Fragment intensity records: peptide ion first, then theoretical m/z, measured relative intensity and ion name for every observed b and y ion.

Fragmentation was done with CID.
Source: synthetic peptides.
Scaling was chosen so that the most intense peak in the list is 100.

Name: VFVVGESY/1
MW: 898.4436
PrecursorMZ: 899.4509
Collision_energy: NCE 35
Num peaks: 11
269.113 1 y2+
346.213 12 b3+
398.156 2 y3+
445.281 10 b4+
455.177 4 y4+
502.302 6 b5+
554.246 34 y5+
631.345 35 b6+
653.314 20 y6+
718.377 100 b7+
800.383 1 y7+

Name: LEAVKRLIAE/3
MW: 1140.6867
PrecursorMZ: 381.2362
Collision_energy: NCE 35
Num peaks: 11
148.060 2 y1+
219.098 1 y2+
243.134 12 b2+
332.182 1 y3+
349.221 7 b6++
365.235 2 y6++
414.769 2 y7++
450.287 100 y8++
462.305 2 b8++
497.824 8 b9++
514.809 50 y9++

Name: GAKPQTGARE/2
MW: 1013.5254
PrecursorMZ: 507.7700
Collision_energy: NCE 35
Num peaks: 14
257.161 4 b3+
304.162 1 y2+
354.214 1 b4+
379.693 8 y7++
432.220 4 y4+
434.243 6 b9++
443.741 33 y8++
482.272 1 b5+
533.268 5 y5+
583.320 2 b6+
640.341 1 b7+
661.326 2 y6+
711.378 1 b8+
758.379 100 y7+

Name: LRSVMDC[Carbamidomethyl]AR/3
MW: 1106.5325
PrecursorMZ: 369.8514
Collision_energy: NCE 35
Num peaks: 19
175.119 43 y1+
203.597 5 y3++
228.650 10 b4++
246.156 20 y2+
261.110 31 y4++
270.192 6 b2+
294.170 43 b5++
326.631 40 y5++
351.684 67 b6++
357.224 3 b3+
406.187 36 y3+
431.699 13 b7++
456.293 63 b4+
467.218 2 b8++
497.731 6 y8++
521.214 100 y4+
587.333 15 b5+
652.254 11 y5+
702.360 3 b6+

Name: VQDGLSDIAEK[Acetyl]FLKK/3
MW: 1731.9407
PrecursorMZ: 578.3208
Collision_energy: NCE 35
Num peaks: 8
228.134 8 b2+
343.161 2 b3+
567.332 5 y9++
610.848 5 y10++
667.390 1 y11++
695.901 15 y12++
753.414 100 y13++
817.443 15 y14++

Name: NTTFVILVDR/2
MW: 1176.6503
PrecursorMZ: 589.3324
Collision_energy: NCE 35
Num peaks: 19
175.119 7 y1+
216.098 37 b2+
290.146 33 y2+
317.146 9 b3+
389.214 86 y3+
431.263 5 y7++
464.214 14 b4+
481.787 7 y8++
502.298 77 y4+
532.311 26 y9++
563.282 51 b5+
615.382 91 y5+
676.366 33 b6+
714.451 95 y6+
789.451 40 b7+
861.519 93 y7+
888.519 28 b8+
962.567 100 y8+
1003.546 7 b9+

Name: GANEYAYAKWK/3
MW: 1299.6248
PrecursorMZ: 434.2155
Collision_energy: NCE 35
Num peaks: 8
129.066 2 b2+
348.197 1 y5++
372.151 1 b4+
383.716 2 y6++
465.248 7 y7++
529.769 7 y8++
577.767 9 b10++
586.790 100 y9++

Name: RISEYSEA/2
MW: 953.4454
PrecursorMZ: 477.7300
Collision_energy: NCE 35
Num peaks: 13
219.098 8 y2+
270.192 2 b2+
306.130 13 y3+
357.224 2 b3+
368.685 10 b6++
433.206 100 b7++
469.193 68 y4+
486.267 12 b4+
598.235 2 y5+
649.330 38 b5+
685.268 3 y6+
736.362 33 b6+
865.405 40 b7+

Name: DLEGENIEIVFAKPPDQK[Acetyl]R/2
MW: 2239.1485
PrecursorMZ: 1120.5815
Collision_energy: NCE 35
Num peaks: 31
415.182 1 b4+
473.283 11 y3+
544.225 2 b5+
588.310 4 y4+
658.268 3 b6+
685.363 4 y5+
771.352 5 b7+
782.416 100 y6+
848.973 5 y14++
884.444 1 b16++
900.395 4 b8+
910.510 15 y7+
913.494 1 y15++
942.005 13 y16++
981.548 17 y8+
1006.526 5 y17++
1013.479 8 b9+
1033.526 1 b18++
1063.068 14 y18++
1112.547 10 b10+
1128.616 19 y9+
1227.684 14 y10+
1259.615 7 b11+
1330.652 9 b12+
1340.769 7 y11+
1458.747 2 b13+
1469.811 10 y12+
1555.800 1 b14+
1582.895 1 y13+
1696.938 2 y14+
1767.880 10 b16+

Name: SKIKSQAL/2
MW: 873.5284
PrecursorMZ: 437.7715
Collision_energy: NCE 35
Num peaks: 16
132.102 9 y1+
203.139 10 y2+
216.134 52 b2+
329.218 24 b3+
330.208 3 y6++
331.198 3 y3+
336.706 3 b6++
372.224 36 b7++
394.255 10 y7++
418.230 9 y4+
457.313 12 b4+
544.345 2 b5+
546.325 31 y5+
659.409 100 y6+
672.404 10 b6+
743.441 24 b7+

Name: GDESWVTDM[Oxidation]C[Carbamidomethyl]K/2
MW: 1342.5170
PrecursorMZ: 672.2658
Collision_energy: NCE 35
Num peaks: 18
302.098 3 b3+
307.143 9 y2+
385.165 7 y6++
389.130 9 b4+
454.179 34 y3+
478.204 3 y7++
521.720 2 y8++
569.206 45 y4+
575.210 26 b5+
586.242 16 y9++
769.322 100 y6+
775.326 16 b7+
890.353 9 b8+
955.401 36 y7+
1037.388 9 b9+
1042.433 21 y8+
1171.476 3 y9+
1197.419 9 b10+